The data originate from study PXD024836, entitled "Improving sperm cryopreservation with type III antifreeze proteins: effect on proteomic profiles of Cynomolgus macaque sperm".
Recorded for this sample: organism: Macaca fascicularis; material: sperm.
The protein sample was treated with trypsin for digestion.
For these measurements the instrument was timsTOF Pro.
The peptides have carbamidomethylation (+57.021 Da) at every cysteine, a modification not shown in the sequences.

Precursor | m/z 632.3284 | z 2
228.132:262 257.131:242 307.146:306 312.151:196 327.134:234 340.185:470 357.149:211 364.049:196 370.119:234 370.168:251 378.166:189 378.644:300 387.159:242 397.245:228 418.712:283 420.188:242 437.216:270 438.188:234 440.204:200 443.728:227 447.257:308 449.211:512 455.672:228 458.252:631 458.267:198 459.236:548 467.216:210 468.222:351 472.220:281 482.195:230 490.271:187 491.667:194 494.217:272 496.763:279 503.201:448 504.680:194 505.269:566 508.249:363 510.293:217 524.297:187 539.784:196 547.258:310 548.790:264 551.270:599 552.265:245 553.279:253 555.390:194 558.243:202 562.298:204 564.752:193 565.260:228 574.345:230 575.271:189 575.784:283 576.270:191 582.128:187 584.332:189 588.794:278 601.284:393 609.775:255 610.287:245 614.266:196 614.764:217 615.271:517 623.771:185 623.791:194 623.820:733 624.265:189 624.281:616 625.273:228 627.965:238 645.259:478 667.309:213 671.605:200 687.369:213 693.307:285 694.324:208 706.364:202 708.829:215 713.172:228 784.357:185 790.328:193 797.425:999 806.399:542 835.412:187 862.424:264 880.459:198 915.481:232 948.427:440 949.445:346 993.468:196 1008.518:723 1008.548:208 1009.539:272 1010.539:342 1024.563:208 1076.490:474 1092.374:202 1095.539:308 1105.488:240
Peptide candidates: {"PASPNPELPDVK": "25%"}
Fragment matches: 797.425: y7; 623.820: p-NH3 2+; 806.399: b8; 449.211: b5-H2O; 547.258: b6-NH3; 1095.539: y10; 693.307: b7; 228.132: a3; 467.216: b5; 1008.548: y9; 458.267: y4; 539.784: y10-NH3 2+